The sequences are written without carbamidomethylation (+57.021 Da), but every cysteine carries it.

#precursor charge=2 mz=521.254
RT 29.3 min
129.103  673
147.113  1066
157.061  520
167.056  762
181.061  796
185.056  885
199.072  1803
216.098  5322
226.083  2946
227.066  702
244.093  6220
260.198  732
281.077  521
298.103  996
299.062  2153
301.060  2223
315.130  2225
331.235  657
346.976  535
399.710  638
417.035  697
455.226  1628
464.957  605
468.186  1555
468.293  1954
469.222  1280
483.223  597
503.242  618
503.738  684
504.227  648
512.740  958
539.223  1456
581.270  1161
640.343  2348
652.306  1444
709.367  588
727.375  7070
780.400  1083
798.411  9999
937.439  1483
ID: NEASGDHALK, 0.99
Modifications: none
Source protein: Dual specificity calcium/calmodulin-dependent 3',5'-cyclic nucleotide phosphodiesterase 1C (PDE1C, Q14123)
Precursor neutral mass: 1040.493 Da
Identified fragments:
129.103  673 = y1-18
147.113  1066 = y1
157.061  520 = unknown
167.056  762 = unknown
181.061  796 = unknown
185.056  885 = unknown
199.072  1803 = unknown
216.098  5322 = a2
226.083  2946 = b2-18
227.066  702 = b2-17
244.093  6220 = b2
260.198  732 = y2
281.077  521 = unknown
298.103  996 = b3-17
299.062  2153 = unknown
301.060  2223 = unknown
315.130  2225 = b3
331.235  657 = y3
346.976  535 = unknown
399.710  638 = y8^2
417.035  697 = unknown
455.226  1628 = y9-18^2
464.957  605 = unknown
468.186  1555 = unknown
468.293  1954 = y4
469.222  1280 = unknown
483.223  597 = unknown
503.242  618 = unknown
503.738  684 = unknown
504.227  648 = unknown
512.740  958 = precursor-17^2
539.223  1456 = unknown
581.270  1161 = unknown
640.343  2348 = y6
652.306  1444 = unknown
709.367  588 = y7-18
727.375  7070 = y7
780.400  1083 = y8-18
798.411  9999 = y8
937.439  1483 = unknown

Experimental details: Species: Homo sapiens. Dissociation method: HCD.